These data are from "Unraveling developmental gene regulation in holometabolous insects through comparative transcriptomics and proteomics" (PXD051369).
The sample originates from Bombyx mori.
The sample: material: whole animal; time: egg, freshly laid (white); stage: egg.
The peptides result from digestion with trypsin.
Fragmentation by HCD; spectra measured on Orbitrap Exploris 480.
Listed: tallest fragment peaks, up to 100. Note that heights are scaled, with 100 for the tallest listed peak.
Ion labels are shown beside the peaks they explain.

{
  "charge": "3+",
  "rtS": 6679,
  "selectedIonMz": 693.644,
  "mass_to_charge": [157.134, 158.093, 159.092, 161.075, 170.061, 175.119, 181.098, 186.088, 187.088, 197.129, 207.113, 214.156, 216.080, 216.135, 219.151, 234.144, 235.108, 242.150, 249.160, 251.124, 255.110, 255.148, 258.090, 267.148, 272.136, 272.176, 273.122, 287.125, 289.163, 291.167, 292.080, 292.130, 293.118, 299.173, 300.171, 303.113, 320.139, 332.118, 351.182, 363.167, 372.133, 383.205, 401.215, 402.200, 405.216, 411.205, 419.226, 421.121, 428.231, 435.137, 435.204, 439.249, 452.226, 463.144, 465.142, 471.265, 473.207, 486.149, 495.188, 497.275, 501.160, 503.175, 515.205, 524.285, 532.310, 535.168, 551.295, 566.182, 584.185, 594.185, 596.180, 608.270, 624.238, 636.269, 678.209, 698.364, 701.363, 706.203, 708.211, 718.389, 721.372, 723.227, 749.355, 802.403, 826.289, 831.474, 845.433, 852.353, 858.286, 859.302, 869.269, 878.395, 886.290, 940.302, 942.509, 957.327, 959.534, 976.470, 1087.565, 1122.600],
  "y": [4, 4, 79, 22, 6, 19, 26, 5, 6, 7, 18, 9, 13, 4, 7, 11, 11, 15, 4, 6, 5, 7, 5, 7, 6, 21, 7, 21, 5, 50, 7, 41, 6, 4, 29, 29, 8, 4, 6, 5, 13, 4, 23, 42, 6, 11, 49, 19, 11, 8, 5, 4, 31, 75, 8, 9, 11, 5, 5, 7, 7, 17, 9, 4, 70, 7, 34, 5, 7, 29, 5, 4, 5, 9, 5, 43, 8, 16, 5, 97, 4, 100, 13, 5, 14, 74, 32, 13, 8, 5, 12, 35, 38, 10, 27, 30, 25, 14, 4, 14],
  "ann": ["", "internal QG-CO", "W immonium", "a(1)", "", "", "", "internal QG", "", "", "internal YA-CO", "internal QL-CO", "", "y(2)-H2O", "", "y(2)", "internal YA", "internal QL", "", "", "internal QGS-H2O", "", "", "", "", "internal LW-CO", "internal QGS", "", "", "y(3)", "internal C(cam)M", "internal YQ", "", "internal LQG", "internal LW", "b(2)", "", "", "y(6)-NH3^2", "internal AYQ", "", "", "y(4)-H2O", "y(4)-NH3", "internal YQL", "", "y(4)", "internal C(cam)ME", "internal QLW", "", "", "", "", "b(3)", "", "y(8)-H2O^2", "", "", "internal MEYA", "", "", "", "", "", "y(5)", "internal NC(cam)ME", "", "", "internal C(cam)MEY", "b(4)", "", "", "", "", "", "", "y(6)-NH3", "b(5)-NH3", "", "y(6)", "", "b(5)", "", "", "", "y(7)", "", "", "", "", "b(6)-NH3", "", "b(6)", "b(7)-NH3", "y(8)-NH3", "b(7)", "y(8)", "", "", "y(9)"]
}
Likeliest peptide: (cam)-MNC(cam)MEYAYQLWLQGSK
Probability correct: 60%
Could also be: M(cam)NC(cam)MEYAYQLWLQGSK, probability 15%; anything else, probability 25%
The peaks do not settle the modification site.
Measured neutral mass: 2077.910 Da